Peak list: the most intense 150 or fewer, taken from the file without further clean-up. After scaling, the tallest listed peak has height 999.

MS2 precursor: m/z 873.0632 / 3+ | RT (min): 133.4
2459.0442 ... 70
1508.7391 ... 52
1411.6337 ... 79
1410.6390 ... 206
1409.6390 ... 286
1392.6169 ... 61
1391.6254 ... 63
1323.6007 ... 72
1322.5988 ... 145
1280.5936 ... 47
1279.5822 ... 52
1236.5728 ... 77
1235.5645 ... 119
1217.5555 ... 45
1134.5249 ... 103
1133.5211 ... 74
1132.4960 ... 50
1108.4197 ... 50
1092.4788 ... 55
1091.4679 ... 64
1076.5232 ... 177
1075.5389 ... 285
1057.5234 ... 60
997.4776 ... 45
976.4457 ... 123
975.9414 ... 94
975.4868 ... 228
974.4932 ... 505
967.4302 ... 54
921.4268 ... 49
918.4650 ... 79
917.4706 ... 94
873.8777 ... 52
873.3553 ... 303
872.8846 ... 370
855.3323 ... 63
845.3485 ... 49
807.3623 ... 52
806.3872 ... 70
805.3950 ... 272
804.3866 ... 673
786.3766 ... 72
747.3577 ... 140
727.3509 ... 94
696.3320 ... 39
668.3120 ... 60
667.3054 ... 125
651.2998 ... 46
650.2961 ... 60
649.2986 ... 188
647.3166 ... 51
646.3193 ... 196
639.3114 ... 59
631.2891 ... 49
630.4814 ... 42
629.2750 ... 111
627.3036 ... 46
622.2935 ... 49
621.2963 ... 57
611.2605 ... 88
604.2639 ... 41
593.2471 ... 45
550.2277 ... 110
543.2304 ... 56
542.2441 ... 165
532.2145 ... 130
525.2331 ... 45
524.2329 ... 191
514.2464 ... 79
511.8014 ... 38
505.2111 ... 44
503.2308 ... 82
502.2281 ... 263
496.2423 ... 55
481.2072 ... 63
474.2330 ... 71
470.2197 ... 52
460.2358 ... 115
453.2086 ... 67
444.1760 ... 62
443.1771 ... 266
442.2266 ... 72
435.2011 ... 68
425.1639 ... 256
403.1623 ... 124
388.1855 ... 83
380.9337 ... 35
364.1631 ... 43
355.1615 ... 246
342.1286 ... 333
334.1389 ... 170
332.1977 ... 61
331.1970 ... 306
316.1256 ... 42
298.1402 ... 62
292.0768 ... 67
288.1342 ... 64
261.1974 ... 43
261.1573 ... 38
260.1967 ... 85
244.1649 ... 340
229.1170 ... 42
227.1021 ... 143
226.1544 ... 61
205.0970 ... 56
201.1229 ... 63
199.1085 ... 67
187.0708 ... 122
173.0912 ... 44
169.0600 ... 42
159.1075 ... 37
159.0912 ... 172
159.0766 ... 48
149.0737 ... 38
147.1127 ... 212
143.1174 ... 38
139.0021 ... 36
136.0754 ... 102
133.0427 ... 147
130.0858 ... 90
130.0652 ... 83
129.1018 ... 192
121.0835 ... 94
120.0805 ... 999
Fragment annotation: 147.1127 y1 +K, 244.1649 y2 +P, 331.1970 y3 +S, 460.2358 y4 +E, 646.3193 y5 +W, 747.3577 y6 +T, 804.3866 y7 +G, 917.4706 y8 +L, 974.4932 y9 +G, 1075.5389 y10 +T, 1235.5645 y11 +C[Carbamidomethyl], 1322.5988 y12 +S, 1409.6390 y13 +S, 975.9414 y18²⁺, 187.0708 b2 +EG, 334.1389 b3 +F, 481.2072 b4 +F, 667.3054 b6 +SV, 129.1018 y1-H2O, 130.0858 y1-NH3, 226.1544 y2-H2O, 442.2266 y4-H2O, 786.3766 y7-H2O, 1057.5234 y10-H2O, 1217.5555 y11-H2O, 1391.6254 y13-H2O, 967.4302 y18-NH3²⁺, 1133.5211 y21-H2O²⁺, 169.0600 b2-H2O, 316.1256 b3-H2O, 550.2277 b5-H2O, 649.2986 b6-H2O, 1091.4679 b10-H2O, 159.0766 a2, 453.2086 a4, 639.3114 a6, 199.1085 int PE-CO, 201.1229 int TV, 205.0970 int GF, 227.1021 int PE, 288.1342 int TW, 342.1286 int PED, 403.1623 int WES, 443.1771 int PEDT, 542.2441 int PEDTV, 629.2750 int PEDTVS, 120.0805 Imm-F, 133.0427 Imm-C(cam), 159.0912 Imm-W, 121.0835 Imm-F 13C, 332.1977 y3 13C, 444.1760 int PEDT 13C, 647.3166 y5 13C, 650.2961 b6-H2O 13C, 651.2998 b6-H2O 13C2, 668.3120 b6 13C, 805.3950 y7 13C, 976.4457 y18²⁺ 13C, 1092.4788 b10-H2O 13C, 1236.5728 y11 13C, 1323.6007 y12 13C, 1392.6169 y13-H2O 13C, 1410.6390 y13 13C, 1411.6337 y13 13C2
Putative IDs:
1. EGFFSVPEDTVSSC[Carbamidomethyl]TGLGTWESPK (0.99)
Molecular formula: C115H169N27O41S
Mass error: -0.5 ppm
Explained intensity: 65%
Cleavages seen: 17 of 23
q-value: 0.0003
Source protein: Sushi domain-containing protein 1 (SUSD1, Q6UWL2)
Protein's organism: Homo sapiens

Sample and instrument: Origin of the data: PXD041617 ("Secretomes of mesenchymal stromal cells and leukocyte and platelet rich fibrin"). The sample material stems from Homo sapiens. Sample conditions: material: L-PRF conditioned medium; extract: conditioned medium, 3 kDa ultrafiltration. Protease used: trypsin. Tandem mass spectra were obtained on LTQ Orbitrap Elite by means of HCD fragmentation.